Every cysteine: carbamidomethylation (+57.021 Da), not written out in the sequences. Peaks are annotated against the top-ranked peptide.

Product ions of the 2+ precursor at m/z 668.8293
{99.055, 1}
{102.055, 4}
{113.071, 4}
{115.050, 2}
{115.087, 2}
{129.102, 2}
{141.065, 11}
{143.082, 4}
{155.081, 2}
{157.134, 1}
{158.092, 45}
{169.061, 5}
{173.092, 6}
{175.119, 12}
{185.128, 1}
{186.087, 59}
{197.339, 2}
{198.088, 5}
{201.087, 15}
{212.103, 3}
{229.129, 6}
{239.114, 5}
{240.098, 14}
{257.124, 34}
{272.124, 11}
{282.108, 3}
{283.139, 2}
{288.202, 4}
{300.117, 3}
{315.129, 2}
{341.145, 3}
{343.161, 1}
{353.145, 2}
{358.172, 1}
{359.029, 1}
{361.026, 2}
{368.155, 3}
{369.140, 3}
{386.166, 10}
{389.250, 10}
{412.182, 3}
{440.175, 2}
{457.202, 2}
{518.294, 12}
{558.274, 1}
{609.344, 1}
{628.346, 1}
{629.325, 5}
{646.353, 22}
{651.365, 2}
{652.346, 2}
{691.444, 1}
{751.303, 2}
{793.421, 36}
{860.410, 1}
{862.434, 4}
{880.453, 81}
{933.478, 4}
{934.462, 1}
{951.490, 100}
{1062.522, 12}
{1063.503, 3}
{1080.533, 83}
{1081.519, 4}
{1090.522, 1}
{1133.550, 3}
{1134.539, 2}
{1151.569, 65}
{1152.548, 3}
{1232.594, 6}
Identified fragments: {"175.119": "y1", "288.202": "y2", "389.250": "y3", "518.294": "y4", "646.353": "y5", "793.421": "y6", "880.453": "y7", "951.490": "y8", "1080.533": "y9", "1151.569": "y10", "186.087": "b2", "257.124": "b3", "386.166": "b4", "457.202": "b5", "628.346": "y5-H2O", "629.325": "y5-NH3", "862.434": "y7-H2O", "933.478": "y8-H2O", "934.462": "y8-NH3", "1062.522": "y9-H2O", "1063.503": "y9-NH3", "1133.550": "y10-H2O", "1134.539": "y10-NH3", "169.061": "b2-NH3", "239.114": "b3-H2O", "240.098": "b3-NH3", "368.155": "b4-H2O", "369.140": "b4-NH3", "440.175": "b5-NH3", "158.092": "a2", "229.129": "a3", "358.172": "a4", "115.087": "int AA-CO", "143.082": "int AA", "173.092": "int AE-CO", "201.087": "int AE", "272.124": "int AAE", "343.161": "int AAEA", "102.055": "imm. E"}
Possible identities:
1. NAAEASFQETIR (99%)
Modified residues: none
Formula: C56H89N17O21
Intensity explained: 90%
Bond coverage: 10 of 11
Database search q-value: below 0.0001
Protein match: PEX19 protein (SMACR_05585, A0A8S8ZGQ8)
Residues: 160-171
Organism: Sordaria macrospora
Order not shown by the fragments: N1-A2

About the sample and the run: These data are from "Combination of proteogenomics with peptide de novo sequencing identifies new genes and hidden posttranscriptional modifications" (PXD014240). The sample was prepared from Sordaria macrospora. The sample: strain: R19027 (wild type); genotype: wild type; genome: PRJNA391581; material: mycelium; time: 7 days; medium: BMM liquid medium; method: trypsin digestion, pH 8. Proteolysis was carried out with trypsin.